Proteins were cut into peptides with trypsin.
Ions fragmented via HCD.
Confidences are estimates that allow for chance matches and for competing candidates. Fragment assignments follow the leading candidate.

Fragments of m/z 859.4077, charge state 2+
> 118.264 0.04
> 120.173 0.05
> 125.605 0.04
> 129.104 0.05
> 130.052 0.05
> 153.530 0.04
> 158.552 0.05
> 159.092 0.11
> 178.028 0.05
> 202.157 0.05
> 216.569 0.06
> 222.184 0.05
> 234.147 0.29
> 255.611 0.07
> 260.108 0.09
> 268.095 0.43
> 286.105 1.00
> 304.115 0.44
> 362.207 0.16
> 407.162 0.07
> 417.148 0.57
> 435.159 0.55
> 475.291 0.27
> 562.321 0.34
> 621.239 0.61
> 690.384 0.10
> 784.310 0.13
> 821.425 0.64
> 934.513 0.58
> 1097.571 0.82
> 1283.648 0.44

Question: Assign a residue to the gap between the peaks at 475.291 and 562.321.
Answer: Delta = 87.030; match: serine (S) (residue mass 87.032).

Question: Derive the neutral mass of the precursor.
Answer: Neutral mass = 2 × (m/z − 1.00728) = 1716.801 Da.

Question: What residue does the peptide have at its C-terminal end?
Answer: Lysine (K).

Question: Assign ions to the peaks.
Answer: b3-H2O (286.105); y9 (1097.571); y7 (821.425); b5 (621.239); y8 (934.513); b4-H2O (417.148); b4 (435.159); y10 (1283.648); b3 (304.115); y5 (562.321); y2 (234.147); y4 (475.291); y3 (362.207); b6 (784.310); imm W (159.092); y6 (690.384); internal-MQ (260.108); a4 (407.162); y1-H2O (129.104); b1 (130.052)

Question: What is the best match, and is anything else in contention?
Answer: [+42.0106]-SSSMWYIMQSIQSK
Confidence: almost certain

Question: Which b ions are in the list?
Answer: b1, b3, b4, b5 and b6.

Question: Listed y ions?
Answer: y2, y3, y4, y5, y6, y7, y8, y9 and y10.

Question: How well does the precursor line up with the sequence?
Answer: Calculated m/z 859.3998 implies an error of +9.1 ppm.